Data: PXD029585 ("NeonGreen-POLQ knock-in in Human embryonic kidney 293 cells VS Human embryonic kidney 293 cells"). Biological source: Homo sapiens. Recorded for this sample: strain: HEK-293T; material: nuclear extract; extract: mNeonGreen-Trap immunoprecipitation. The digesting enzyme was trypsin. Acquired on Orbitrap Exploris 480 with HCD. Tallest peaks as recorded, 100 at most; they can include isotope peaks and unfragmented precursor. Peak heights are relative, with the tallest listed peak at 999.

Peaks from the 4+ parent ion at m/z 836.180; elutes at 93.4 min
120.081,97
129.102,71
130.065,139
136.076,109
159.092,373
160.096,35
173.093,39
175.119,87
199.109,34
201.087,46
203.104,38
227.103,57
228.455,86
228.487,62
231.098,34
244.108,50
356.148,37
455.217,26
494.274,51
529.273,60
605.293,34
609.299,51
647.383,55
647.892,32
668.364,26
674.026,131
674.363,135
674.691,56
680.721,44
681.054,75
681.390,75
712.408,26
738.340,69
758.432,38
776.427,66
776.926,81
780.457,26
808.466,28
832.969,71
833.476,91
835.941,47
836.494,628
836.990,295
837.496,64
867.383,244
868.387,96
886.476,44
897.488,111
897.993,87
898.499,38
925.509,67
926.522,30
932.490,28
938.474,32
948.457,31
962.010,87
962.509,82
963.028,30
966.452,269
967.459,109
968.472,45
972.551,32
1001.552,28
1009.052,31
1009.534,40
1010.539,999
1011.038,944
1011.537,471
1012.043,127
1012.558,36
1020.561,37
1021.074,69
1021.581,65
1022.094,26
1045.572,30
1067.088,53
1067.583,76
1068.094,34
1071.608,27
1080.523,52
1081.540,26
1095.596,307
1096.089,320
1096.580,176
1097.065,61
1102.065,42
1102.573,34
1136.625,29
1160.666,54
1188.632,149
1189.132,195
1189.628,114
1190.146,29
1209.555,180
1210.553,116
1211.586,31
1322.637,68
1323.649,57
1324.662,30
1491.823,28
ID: HGSLVDEEVWGLPEEIEELRVPSLVPQER (prob. 99%)
Mods: none
Molecular formula: C148H233N39O49
Calculated mass: 3340.6939 Da
Bonds covered: 16 of 28
Source protein: Serine/threonine-protein kinase TAO2 (TAOK2, Q9UL54)
Taxon: Homo sapiens
Precursor neutral mass: 3340.691 Da
Order not fixed by the main ion series: H1-V5, L19-V21, P22-V25, P26-E28
Fragment matches: 1010.539 y17++, 1011.038 y17++ isotope, 1011.537 y17++ 2nd isotope, 159.092 W immonium, 1096.089 y19++ isotope, 1095.596 y19++, 966.452 b9, 867.383 b8, 1189.132 y20++ isotope, 1209.555 b11, 1188.632 y20++, 674.363 y17+++ isotope, 674.026 y17+++, 1012.043 y17++ 3rd isotope, 1210.553 b11 isotope, 1189.628 y20++ 2nd isotope, 897.488 y15++, 967.459 b9 isotope, 868.387 b8 isotope, 833.476 y14++ isotope, 175.119 y1, 897.993 y15++ isotope, 962.010 y16++, 962.509 y16++ isotope, 776.926 y13++ isotope, 1067.583 y18++ isotope, 832.969 y14++, 738.340 b7, 1322.637 b12, 925.509 y8, 776.427 y13++, 529.273 y4, 227.103 int. PE, 1323.649 b12 isotope, 674.691 y17+++ 2nd isotope, 647.383 y11++, 1067.088 y18++, 609.299 b6, 494.274 b5, 244.108 int. WG, 898.499 y15++ 2nd isotope, 160.096 W immonium isotope, 199.109 int. PE-CO, 938.474 b25+++, 1324.662 b12 2nd isotope